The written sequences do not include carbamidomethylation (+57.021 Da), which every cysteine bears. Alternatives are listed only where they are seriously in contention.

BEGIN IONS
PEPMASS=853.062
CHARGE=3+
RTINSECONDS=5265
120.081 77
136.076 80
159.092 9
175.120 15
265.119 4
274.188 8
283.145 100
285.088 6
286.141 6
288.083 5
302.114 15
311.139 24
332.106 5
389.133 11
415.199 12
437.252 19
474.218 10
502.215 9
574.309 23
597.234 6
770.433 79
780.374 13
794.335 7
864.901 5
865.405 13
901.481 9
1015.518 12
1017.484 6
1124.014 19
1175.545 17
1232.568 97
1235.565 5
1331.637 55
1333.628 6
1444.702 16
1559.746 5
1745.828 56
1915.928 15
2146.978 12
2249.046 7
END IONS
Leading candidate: FYTDDGIWDIVGCNMPVHYVR
How sure: 99%
Lower-ranked matches: -
Elemental formula: C116H165N29O33S2; Bonds covered: 14 of 20; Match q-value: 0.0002
Assignments: 283.145: a2, 1232.568: y10, 136.076: imm Y, 770.433: y6, 120.081: imm F, 1745.828: y14, 1331.637: y11, 311.139: b2, 574.309: y4, 1124.014: y19^2+, 437.252: y3, 1175.545: y9, 175.120: y1, 1915.928: y16, 302.114: int. WD, 780.374: y13^2+, 1015.518: y8, 415.199: int. IWD, 389.133: int. TDDG, 159.092: imm W, 901.481: y7, 274.188: y2, 794.335: b7-H2O, 286.141: int. DGI, 1559.746: y13, 332.106: int. GCN, 864.901: y14-NH3^2+, 288.083: int. DDG, 265.119: int. YT

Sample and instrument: The sample derives from Drosophila melanogaster. For digestion, trypsin was used. Measured on Q Exactive.